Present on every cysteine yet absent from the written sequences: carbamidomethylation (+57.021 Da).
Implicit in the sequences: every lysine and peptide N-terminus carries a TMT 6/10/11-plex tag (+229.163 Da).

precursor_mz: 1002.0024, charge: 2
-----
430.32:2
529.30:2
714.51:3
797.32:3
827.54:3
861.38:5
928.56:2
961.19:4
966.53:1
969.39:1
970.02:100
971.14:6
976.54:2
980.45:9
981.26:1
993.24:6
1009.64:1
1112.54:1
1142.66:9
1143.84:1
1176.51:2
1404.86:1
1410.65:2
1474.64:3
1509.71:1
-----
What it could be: {"TVVGQITVDMMYGGM[+15.9949]R": "80%", "TVVGQITVDMM[+15.9949]YGGMR": "15%"}
Localization is not certain.
Peak annotations under the best match:
| m/z | ion |
|---|---|
| 430.32 | b2 |
| 714.51 | b5 |
| 827.54 | b6 |
| 861.38 | y7 |
| 928.56 | b7 |
| 993.24 | precursor-H2O^2+ |
| 1009.64 | b8-H2O |
| 1142.66 | b9 |
| 1143.84 | b9 M+1 |
| 1176.51 | y10 |
| 1404.86 | b11 |
| 1474.64 | y13 |

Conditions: Organism(s): Mus musculus. Sample conditions: strain: NIH3T3; material: cell lysate; extract: biotinylated 20(S)-hydroxycholesterol probe pulldown; method: TMT6plex labelling, real-time search. Protein digestion was performed with trypsin. Note that fragmentation was by CID. MS2 resolution: low (0.5 m/z tolerance).